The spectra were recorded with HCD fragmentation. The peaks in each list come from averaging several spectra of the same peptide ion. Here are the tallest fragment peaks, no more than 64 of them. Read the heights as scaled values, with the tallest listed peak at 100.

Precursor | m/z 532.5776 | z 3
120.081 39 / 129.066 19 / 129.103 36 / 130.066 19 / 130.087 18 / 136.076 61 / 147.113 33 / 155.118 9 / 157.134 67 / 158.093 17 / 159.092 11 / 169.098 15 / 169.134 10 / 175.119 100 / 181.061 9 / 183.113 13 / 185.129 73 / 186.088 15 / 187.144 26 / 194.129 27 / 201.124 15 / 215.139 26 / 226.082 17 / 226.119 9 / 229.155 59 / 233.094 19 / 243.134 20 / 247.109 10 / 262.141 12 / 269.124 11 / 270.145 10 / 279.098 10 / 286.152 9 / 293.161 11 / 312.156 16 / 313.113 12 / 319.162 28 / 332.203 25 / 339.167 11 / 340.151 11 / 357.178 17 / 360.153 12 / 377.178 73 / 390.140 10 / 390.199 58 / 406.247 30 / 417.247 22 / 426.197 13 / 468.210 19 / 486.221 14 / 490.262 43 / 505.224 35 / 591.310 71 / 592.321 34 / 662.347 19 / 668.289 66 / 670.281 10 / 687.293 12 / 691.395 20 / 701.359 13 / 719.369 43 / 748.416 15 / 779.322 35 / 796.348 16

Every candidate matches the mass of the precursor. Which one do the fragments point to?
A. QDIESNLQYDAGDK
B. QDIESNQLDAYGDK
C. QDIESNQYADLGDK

A = QDIESNLQYDAGDK. The counts of b and y ions that match are 10 for A, 7 for B and 6 for C.

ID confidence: 0.99
Peak annotations: y1-H2O = 129.10, y1-NH3 = 130.09, Imm-Y = 136.08, y1 = 147.11, b2-H2O = 226.08, y2 = 262.14, y3 = 319.16, b3-H2O = 339.17, b3-NH3 = 340.15, b3 = 357.18, y4 = 390.20, b4-H2O = 468.21, b4 = 486.22, y5 = 505.22, y6 = 668.29, b6 = 687.29, y7-NH3 = 779.32, y7 = 796.35